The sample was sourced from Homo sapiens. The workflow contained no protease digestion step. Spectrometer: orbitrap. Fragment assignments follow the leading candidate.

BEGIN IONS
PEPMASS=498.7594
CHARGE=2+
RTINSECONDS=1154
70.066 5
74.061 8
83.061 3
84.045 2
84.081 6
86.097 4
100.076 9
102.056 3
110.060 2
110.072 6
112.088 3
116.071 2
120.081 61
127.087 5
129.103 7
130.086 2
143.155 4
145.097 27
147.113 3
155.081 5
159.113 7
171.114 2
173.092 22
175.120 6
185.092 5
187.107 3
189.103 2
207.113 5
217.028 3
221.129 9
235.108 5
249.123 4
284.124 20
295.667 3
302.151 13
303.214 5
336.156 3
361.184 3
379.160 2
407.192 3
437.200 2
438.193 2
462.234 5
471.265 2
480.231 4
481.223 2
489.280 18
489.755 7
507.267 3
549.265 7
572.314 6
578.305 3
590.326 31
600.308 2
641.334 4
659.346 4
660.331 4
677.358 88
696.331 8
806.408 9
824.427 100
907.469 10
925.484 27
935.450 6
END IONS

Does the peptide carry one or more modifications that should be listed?
No reportable modification.

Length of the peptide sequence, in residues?
It has 9 residues.

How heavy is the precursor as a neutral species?
995.504 Da = 2 × (m/z − 1.00728).

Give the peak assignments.
y1 at 147.113, y2 at 303.214, y4 at 489.280, y5 at 590.326, y5(2+) at 295.667, y6 at 677.358, y7 at 824.427, b2 at 173.092, b4 at 407.192, y1-18 at 129.103, y1-17 at 130.086, y4-18 at 471.265, y5-18 at 572.314, y6-18 at 659.346, y6-17 at 660.331, y8-18 at 907.469, b2-18 at 155.081, b3-18 at 302.151, a2 at 145.097, precursor-18(2+) at 489.755, int(FS-28) at 207.113, int(TF-28) at 221.129, int(FS) at 235.108, int(TF) at 249.123, int(TFS) at 336.156, int(TFST) at 437.200, T immonium at 74.061, E-18 immonium at 84.045, K-17 immonium at 84.081, E immonium at 102.056, R-17 immonium at 112.088, F immonium at 120.081

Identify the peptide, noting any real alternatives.
ATFSTGERK
Probability: 99%